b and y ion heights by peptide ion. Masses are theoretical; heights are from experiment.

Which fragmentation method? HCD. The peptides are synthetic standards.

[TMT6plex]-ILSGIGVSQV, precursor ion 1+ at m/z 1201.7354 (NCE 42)
246.145	1 (y2)
343.254	100 (b1)
456.338	49 (b2)
543.370	44 (b3)
600.392	61 (b4)
713.476	15 (b5)
770.497	23 (b6)
869.566	3 (b7)

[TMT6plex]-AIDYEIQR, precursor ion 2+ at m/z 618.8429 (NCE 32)
175.119	53 (y1)
301.207	25 (b1)
303.178	5 (y2)
414.291	12 (b2)
416.262	38 (y3)
529.318	100 (b3)
545.304	3 (y4)
692.382	22 (b4)
708.367	98 (y5)
821.424	94 (b5)
823.394	15 (y6)
934.508	37 (b6)
936.479	22 (y7)
1062.567	22 (b7)

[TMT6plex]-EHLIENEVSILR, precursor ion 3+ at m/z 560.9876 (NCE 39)
175.119	13 (y1)
248.639	16 (b2++)
288.203	4 (y2)
305.182	19 (b3++)
359.213	16 (b1)
361.724	6 (b4++)
401.287	4 (y3)
426.245	9 (b5++)
483.266	6 (b6++)
488.319	25 (y4)
496.272	100 (b2)
547.788	5 (b7++)
587.388	19 (y5)
609.356	41 (b3)
716.430	8 (y6)
722.440	5 (b4)
830.473	15 (y7)
851.482	2 (b5)
959.516	18 (y8)
965.525	1 (b6)
1072.600	4 (y9)

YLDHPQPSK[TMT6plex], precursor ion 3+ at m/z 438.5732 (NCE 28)
277.155	12 (b2)
280.684	37 (y3++)
376.276	25 (y1)
377.680	11 (b6++)
393.240	31 (y5++)
461.769	9 (y6++)
463.308	25 (y2)
519.282	80 (y7++)
529.241	11 (b4)
560.361	100 (y3)
575.825	89 (y8++)
754.352	15 (b6)
785.472	25 (y5)